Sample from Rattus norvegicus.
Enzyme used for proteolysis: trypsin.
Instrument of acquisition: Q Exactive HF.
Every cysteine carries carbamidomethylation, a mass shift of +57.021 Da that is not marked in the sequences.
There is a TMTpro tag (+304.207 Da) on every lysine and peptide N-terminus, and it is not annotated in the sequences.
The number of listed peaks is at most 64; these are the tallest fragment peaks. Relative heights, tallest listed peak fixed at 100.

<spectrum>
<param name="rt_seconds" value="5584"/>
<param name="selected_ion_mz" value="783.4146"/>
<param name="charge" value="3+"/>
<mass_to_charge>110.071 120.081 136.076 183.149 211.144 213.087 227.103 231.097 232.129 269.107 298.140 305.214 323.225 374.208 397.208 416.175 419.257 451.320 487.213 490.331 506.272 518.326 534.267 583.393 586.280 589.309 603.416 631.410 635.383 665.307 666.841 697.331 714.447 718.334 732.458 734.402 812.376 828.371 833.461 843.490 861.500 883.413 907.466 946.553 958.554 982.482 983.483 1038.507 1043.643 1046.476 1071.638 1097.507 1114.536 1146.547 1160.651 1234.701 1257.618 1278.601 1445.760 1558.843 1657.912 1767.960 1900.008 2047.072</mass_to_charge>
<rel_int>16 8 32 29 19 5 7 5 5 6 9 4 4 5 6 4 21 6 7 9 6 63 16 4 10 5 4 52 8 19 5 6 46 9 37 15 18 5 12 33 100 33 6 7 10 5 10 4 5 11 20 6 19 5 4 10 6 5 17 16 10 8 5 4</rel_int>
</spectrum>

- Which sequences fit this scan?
  NVITEPIYPEAVHMFAVN
ID confidence: 0.99
Runners-up: none

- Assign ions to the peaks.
  * 232.129 = y2
* 718.334 = y6
* 1114.536 = y10
* 419.257 = b1
* 518.326 = b2
* 631.410 = b3
* 732.458 = b4
* 861.500 = b5
* 958.554 = b6
* 1071.638 = b7
* 1234.701 = b8
* 1767.960 = b13
* 1097.507 = y10-NH3
* 714.447 = b4-H2O
* 843.490 = b5-H2O
* 490.331 = a2
* 603.416 = a3
* 1043.643 = a7
* 183.149 = int(PI-CO)
* 211.144 = int(PI)
* 213.087 = int(TE-H2O)
* 227.103 = int(EP)
* 231.097 = int(TE)
* 269.107 = int(HM)
* 298.140 = int(PEA)
* 374.208 = int(PIY)
* 397.208 = int(PEAV)
* 416.175 = int(HMF)
* 487.213 = int(HMFA)
* 534.267 = int(PEAVH)
* 665.307 = int(PEAVHM)
* 110.071 = imm H
* 120.081 = imm F
* 136.076 = imm Y
* 305.214 = tag ion

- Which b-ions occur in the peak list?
  b1, b2, b3, b4, b5, b6, b7, b8 and b13.

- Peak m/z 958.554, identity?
  The peak at m/z 958.554 is the ion b6, which here means the first 6 residues (NVITEP), charge 1+.